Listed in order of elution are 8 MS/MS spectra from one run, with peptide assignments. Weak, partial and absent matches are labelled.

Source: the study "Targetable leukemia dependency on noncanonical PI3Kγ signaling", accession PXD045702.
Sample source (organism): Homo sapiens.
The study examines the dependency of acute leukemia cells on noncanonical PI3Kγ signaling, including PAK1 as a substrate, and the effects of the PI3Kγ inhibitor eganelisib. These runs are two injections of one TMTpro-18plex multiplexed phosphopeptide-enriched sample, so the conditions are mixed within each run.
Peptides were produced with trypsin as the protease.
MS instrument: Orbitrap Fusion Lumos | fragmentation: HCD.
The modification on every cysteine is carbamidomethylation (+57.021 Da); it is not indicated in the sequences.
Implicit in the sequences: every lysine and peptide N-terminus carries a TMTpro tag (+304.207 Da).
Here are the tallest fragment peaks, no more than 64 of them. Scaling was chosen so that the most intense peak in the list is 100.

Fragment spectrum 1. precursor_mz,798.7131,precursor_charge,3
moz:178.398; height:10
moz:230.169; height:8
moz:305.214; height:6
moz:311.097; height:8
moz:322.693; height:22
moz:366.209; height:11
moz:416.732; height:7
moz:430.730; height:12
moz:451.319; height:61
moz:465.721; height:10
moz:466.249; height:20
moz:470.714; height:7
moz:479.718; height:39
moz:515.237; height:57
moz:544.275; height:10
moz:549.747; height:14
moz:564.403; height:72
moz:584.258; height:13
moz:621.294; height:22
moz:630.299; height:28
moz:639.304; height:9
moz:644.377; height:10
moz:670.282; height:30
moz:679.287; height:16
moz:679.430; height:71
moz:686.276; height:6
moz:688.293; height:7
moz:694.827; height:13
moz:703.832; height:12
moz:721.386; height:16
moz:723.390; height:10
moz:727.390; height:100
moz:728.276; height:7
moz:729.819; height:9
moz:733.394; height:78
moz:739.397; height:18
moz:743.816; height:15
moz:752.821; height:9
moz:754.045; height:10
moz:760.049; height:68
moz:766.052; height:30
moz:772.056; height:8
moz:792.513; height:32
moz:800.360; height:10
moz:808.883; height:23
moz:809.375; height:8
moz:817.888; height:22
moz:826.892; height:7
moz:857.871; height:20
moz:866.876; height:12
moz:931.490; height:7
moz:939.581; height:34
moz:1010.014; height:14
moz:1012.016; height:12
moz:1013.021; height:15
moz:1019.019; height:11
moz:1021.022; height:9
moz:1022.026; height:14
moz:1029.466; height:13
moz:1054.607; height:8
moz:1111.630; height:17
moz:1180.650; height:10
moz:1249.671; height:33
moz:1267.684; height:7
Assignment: RNS[Phospho]SEAS[Phospho]SGDFLDLK
Probability: 80%
Next best: RNS[Phospho]SEASS[Phospho]GDFLDLK (confidence 20%)
The doubt is over which residue is modified.
Annotated peaks, assuming the first:
tag ion 305.21
b3-98^2 322.69
b4-98^2 366.21
b5-98^2 430.73
y1 451.32
b6-98^2 466.25
b5-18^2 470.71
b5^2 479.72
b6^2 515.24
b7-98^2 549.75
y2 564.40
b3-98 644.38
b10-98^2 679.29
y3 679.43
b10^2 728.28
b11-98^2 752.82
prec-98^3 766.05
y4 792.51
y12-18^2 817.89
y12^2 826.89
b13-98^2 866.88
b6-98 931.49
y5 939.58
b6 1029.47
y6 1054.61
y7 1111.63
y8-18 1180.65
y9-98 1267.68

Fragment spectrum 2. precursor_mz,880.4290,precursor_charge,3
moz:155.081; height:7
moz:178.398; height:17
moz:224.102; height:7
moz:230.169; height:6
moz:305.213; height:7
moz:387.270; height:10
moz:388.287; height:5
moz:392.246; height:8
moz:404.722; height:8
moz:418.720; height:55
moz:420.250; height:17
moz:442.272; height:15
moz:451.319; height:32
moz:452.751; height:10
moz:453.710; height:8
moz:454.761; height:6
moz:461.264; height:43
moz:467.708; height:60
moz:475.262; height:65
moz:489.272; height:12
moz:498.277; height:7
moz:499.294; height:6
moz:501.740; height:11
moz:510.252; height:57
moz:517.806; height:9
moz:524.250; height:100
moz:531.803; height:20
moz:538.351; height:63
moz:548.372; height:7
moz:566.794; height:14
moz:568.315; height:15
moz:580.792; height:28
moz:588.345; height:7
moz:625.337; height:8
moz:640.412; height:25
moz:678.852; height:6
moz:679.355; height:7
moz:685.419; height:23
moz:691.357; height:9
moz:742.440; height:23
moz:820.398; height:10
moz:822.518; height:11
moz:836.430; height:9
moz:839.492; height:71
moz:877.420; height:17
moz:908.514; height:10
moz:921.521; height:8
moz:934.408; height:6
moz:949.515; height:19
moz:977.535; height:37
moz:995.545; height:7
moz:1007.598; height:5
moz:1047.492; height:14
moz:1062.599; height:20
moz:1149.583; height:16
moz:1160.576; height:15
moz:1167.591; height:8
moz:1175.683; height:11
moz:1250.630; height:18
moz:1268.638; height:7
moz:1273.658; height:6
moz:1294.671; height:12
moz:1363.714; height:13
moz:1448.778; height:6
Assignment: HGS[Phospho]GPNIILTGDSS[Phospho]PGFSK
Probability: 98%
Annotated peaks:
internal GP 155.08
tag ion 305.21
b6-98^2 418.72
y5^2 420.25
b1 442.27
y1 451.32
y6-98^2 454.76
b6^2 467.71
b7-98^2 475.26
y7-98^2 498.28
b2 499.29
b7^2 524.25
b8-98^2 531.80
y2 538.35
b3-98 568.32
b8^2 580.79
b9-98^2 588.35
b4-98 625.34
b10-18^2 678.85
b10-18^2 13C 679.36
y3 685.42
y4 742.44
b6-98 836.43
y5 839.49
y6-98 908.51
b6 934.41
b7-98 949.52
y7-98 995.55
b7 1047.49
b8-98 1062.60
b8 1160.58
y9-98 1167.59
b9-98 1175.68
y10-98 1268.64
b9 1273.66
b12-98 1448.78

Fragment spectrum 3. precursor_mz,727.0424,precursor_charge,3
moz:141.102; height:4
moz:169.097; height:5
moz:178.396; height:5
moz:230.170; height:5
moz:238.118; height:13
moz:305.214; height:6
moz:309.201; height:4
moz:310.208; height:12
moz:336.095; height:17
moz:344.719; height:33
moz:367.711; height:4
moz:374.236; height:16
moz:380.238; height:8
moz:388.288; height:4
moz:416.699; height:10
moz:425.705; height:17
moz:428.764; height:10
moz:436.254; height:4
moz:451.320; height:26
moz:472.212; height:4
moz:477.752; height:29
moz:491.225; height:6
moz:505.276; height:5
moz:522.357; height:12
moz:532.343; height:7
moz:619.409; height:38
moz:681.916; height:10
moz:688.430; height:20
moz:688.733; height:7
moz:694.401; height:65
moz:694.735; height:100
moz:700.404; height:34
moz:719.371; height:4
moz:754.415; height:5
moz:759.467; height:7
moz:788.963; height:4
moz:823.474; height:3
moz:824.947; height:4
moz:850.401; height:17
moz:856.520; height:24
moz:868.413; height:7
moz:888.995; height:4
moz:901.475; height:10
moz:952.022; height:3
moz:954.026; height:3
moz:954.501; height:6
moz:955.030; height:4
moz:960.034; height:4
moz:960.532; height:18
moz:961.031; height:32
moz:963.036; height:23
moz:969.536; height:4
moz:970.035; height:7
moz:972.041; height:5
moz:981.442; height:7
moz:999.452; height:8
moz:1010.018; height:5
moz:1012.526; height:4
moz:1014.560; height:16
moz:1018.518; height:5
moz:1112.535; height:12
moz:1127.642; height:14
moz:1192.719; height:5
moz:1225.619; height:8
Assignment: S[Phospho]PPTTMLLPAS[Phospho]PAK
Probability: 99%
Annotated peaks:
internal PA-28 141.10
internal PA 169.10
tag ion 305.21
y3^2 310.21
internal PAS[Phospho] 336.10
y4-98^2 344.72
y5-98^2 380.24
y6-98^2 428.76
y1 451.32
b1 472.21
y6^2 477.75
y2 522.36
y3 619.41
y4-98 688.43
y5-98 759.47
b5-18 850.40
y6-98 856.52
b5 868.41
b6-98 901.48
y6 954.50
b6-18 981.44
b6 999.45
b7-98 1014.56
b7 1112.54
b8-98 1127.64
b8 1225.62

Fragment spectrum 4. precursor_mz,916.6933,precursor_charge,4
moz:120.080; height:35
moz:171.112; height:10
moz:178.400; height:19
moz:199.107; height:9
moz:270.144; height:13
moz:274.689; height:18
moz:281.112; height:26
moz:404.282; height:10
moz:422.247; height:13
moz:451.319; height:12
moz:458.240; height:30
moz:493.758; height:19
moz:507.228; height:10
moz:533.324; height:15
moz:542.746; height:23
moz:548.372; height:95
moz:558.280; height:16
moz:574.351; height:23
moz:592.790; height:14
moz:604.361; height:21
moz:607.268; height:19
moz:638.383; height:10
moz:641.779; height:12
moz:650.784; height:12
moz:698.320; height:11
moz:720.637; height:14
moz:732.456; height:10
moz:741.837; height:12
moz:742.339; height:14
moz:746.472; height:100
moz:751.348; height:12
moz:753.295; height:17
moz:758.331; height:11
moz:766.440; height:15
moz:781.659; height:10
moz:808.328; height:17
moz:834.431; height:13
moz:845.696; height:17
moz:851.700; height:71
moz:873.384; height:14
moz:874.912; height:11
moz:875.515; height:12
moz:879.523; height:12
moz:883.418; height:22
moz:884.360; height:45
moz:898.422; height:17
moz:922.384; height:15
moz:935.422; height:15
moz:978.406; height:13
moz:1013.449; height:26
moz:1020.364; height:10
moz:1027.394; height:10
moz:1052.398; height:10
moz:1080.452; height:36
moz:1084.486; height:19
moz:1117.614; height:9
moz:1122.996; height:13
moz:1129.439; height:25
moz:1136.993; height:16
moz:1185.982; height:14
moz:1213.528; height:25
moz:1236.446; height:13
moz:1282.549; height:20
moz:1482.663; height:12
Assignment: SLS[Phospho]PEDAES[Phospho]LSVLSVPSPDTANQEPTPK
Probability: 50%
Next best: SLS[Phospho]PEDAESLSVLSVPS[Phospho]PDTANQEPTPK (confidence 25%); S[Phospho]LSPEDAES[Phospho]LSVLSVPSPDTANQEPTPK (confidence 5%); SLS[Phospho]PEDAESLS[Phospho]VLSVPSPDTANQEPTPK (confidence 5%)
The doubt is over which residue is modified.
Annotated peaks, assuming the first:
y2^2 274.69
y1 451.32
y2 548.37
b3-98 574.35
y4 746.47
y13-18^2 834.43
y5 875.52
b5 898.42
b6 1013.45
b7 1084.49
y7 1117.61
b8 1213.53
b9-98 1282.55
b11-98 1482.66

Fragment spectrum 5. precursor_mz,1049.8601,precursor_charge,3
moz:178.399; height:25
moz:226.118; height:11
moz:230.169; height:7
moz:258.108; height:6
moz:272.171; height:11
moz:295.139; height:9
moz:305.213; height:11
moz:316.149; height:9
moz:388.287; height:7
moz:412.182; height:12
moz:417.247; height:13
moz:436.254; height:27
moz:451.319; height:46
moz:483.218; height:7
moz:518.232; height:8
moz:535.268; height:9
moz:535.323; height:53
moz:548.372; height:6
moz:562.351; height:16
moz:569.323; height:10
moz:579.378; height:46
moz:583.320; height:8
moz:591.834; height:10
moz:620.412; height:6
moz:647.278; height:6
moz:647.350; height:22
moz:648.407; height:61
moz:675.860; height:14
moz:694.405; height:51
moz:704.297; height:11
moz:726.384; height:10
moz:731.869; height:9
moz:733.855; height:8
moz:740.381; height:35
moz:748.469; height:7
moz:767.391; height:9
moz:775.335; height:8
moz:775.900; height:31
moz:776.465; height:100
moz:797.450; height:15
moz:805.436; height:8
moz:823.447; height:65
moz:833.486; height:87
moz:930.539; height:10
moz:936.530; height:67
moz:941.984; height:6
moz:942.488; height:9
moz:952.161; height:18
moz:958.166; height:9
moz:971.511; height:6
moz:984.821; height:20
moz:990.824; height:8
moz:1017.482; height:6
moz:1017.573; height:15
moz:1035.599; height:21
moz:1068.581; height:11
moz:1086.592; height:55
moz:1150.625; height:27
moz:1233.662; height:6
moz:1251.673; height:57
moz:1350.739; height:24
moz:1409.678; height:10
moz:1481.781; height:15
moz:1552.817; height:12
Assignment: MVIQGPSS[Phospho]PQGEAMVTDVLEDQK
Probability: 98%
Annotated peaks:
internal PQ 226.12
internal GEA 258.11
tag ion 305.21
internal VTD 316.15
internal PQGE 412.18
b1 436.25
y1 451.32
internal PQGEA 483.22
b2 535.32
y2-17 562.35
y2 579.38
a3 620.41
b3 648.41
y3 694.41
a4 748.47
b4 776.47
y4-18 805.44
y4 823.45
b5 833.49
b6 930.54
y5 936.53
b7 1017.57
y6 1035.60
b8-98 1086.59
y7 1150.63
y8-18 1233.66
y8 1251.67
y9 1350.74
b10 1409.68
y10 1481.78
y11 1552.82

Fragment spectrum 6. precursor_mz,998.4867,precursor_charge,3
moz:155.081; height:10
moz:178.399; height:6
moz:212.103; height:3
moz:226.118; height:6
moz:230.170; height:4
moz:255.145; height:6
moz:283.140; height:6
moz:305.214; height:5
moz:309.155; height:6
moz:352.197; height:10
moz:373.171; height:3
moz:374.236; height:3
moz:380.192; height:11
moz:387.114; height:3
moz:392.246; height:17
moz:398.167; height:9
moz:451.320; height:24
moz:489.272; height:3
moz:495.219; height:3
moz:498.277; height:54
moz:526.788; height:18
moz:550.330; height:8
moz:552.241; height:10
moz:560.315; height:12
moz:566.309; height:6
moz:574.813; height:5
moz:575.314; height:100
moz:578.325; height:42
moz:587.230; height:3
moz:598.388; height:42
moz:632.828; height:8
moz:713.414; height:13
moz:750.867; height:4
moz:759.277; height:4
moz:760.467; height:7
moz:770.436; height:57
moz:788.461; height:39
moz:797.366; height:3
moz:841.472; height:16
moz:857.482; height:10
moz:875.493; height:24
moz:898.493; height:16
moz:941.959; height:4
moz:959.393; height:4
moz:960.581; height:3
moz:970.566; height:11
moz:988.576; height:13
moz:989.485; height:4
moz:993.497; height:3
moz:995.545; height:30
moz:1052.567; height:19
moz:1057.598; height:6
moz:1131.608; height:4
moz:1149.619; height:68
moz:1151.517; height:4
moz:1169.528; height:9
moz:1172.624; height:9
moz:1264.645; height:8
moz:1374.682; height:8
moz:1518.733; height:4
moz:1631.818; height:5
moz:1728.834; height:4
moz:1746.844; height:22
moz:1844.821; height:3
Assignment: SWPLSIS[Phospho]DSDSGLDPGPGAGDFK
Probability: 70%
Next best: SWPLSISDS[Phospho]DSGLDPGPGAGDFK (confidence 20%); SWPLSISDSDS[Phospho]GLDPGPGAGDFK (confidence 5%)
The doubt is over which residue is modified.
Annotated peaks, assuming the first:
internal PG 155.08
internal GPG 212.10
internal PGA 226.12
internal GPGA 283.14
tag ion 305.21
internal PGPG 309.16
internal DSGL 373.17
internal PGPGA 380.19
b1 392.25
internal PGAGD 398.17
y1 451.32
y7-18^2 489.27
y7^2 498.28
y8^2 526.79
a2 550.33
b2-18 560.32
y9-18^2 566.31
y9^2 575.31
b2 578.33
y2 598.39
y10^2 632.83
y3 713.41
a4 760.47
y4 770.44
b4 788.46
y5 841.47
b5-18 857.48
b5 875.49
y6 898.49
a6 960.58
b6-18 970.57
b6 988.58
y7 995.55
y8 1052.57
b7-98 1057.60
y9-18 1131.61
y9 1149.62
y20-17^2 1151.52
b8-98 1172.62
y10 1264.65
b10-98 1374.68
b12-98 1518.73
b13-98 1631.82
b14-98 1746.84
b14 1844.82

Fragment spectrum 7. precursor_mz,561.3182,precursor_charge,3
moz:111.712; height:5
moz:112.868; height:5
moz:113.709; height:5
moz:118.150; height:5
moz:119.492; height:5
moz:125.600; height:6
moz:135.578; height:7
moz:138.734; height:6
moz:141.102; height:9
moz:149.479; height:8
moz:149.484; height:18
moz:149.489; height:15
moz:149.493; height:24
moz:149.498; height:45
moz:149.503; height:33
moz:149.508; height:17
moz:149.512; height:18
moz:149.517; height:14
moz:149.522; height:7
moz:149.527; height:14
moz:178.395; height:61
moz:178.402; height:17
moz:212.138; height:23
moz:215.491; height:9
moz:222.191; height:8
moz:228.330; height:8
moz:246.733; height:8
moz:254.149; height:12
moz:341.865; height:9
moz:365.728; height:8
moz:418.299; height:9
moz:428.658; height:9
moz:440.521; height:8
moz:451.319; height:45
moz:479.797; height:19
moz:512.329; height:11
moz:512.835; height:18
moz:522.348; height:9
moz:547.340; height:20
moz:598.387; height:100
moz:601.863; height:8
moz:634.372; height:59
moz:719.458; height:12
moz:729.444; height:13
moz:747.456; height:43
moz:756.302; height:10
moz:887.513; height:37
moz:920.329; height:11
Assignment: LESIAS[Phospho]VFK
Probability: 95%
Annotated peaks:
b1 418.30
y1 451.32
b2 547.34
y2 598.39
b3 634.37
a4 719.46
b4-18 729.44
b4 747.46
b6-98 887.51

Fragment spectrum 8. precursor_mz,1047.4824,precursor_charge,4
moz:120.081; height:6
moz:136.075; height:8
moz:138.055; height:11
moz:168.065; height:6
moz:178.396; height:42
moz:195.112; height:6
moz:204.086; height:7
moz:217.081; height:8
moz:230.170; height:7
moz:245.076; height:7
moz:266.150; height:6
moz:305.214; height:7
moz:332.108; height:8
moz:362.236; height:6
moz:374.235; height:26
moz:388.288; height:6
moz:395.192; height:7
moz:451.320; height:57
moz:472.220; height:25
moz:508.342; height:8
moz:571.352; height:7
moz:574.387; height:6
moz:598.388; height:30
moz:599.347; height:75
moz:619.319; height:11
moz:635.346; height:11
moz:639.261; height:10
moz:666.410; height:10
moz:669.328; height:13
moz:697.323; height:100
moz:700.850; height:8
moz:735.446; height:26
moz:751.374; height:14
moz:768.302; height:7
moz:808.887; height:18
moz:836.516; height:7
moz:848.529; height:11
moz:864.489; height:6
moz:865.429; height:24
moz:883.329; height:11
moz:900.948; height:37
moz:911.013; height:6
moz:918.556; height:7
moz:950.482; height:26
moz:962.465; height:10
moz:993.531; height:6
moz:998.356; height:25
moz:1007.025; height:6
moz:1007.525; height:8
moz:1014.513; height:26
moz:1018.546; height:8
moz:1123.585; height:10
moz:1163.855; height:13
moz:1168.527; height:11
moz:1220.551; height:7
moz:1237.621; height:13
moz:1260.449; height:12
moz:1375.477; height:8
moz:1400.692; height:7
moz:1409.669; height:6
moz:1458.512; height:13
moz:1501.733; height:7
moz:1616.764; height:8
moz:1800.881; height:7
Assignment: no confident match